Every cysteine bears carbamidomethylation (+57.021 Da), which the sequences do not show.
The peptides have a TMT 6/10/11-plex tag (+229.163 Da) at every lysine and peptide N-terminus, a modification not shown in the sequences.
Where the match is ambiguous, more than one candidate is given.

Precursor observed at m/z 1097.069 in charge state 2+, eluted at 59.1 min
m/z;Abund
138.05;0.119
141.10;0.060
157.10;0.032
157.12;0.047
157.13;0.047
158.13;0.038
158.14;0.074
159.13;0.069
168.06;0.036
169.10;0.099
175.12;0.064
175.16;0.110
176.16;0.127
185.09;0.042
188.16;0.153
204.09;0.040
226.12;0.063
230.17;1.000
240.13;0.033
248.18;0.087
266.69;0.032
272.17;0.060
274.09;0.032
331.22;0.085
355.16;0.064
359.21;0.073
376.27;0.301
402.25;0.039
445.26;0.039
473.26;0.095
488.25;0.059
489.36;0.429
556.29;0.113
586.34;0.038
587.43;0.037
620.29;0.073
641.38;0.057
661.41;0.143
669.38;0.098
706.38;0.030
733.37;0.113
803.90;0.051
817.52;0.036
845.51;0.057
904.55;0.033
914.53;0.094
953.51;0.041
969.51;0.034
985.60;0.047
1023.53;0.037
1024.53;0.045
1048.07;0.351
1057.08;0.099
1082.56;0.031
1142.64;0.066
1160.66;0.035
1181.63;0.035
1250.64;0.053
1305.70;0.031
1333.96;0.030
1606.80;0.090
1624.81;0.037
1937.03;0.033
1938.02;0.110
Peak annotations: 376.27: y1 | 489.36: y2 | 661.41: y4 | 953.51: y6 | 1082.56: y7 | 1181.63: y8 | 359.21: b1 | 488.25: b2 | 845.51: b3 | 1250.64: y9-H3PO4 | 914.53: b4-H3PO4 | 1142.64: b6-H3PO4 | 1305.70: b7-H3PO4 | 1606.80: b10-H3PO4 | 803.90: b10-H3PO4^2 | 331.22: a1 | 817.52: a3 | 1048.07: p-H3PO4^2 | 230.17: intact tag
Possible peptides:
1) EEKS[+79.9663]VEYEGDLK - confident
Modified residues: phosphorylation on S4 | Calculated mass: 2192.1222 Da | Intensity explained: 52% | Backbone bonds with an ion: 9 of 11 | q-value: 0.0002 | Observed mass: 2192.123 Da | Order taken from the database: Y7-E8, G9-D10

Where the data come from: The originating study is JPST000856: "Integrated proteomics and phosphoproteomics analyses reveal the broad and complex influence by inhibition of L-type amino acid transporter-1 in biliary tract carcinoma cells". Derived from Homo sapiens. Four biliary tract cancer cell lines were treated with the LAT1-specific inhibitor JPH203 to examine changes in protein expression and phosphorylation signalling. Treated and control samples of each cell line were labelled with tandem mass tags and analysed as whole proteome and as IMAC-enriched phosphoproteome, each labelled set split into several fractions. Sample details: strain: KKU-100; material: biliary tract cancer cells; extract: IMAC phosphopeptide enrichment. Protease for the digest: trypsin. Instrument of acquisition: Q Exactive.